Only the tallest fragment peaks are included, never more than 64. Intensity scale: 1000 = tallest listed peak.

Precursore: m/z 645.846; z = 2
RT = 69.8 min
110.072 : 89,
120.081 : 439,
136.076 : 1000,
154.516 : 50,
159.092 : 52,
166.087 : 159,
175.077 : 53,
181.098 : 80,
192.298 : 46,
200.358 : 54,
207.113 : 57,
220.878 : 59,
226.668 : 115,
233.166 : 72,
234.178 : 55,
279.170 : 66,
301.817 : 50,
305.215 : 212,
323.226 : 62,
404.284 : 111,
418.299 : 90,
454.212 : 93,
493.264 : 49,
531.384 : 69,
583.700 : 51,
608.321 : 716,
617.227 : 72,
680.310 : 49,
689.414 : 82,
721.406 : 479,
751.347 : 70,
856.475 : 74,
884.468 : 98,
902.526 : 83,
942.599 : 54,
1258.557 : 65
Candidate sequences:
  (tmtpro)-TSDLYQLF, 0.98
Modifications: a TMTpro tag on the N-terminus
Monoisotopic mass: 1289.6828 Da
Explained intensity: 64%
Bonds covered: 5 of 7
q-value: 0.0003
Species: Homo sapiens
Precursor neutral mass: 1289.677 Da
Order taken from the database: T1-D3
Fragment ions: immonium Y = 136.076, b3 = 608.321, b4 = 721.406, immonium F = 120.081, intact tag = 305.215, y1 = 166.087, b5 = 884.468, a5 = 856.475, y2 = 279.170

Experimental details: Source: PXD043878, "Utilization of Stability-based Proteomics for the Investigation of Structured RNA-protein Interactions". The sample comes from Homo sapiens. Sample conditions: strain: LNCaP; material: nuclear lysate. The peptides come from proteins digested with trypsin. Instrument used: Orbitrap Exploris 480. Fragmentation used: HCD.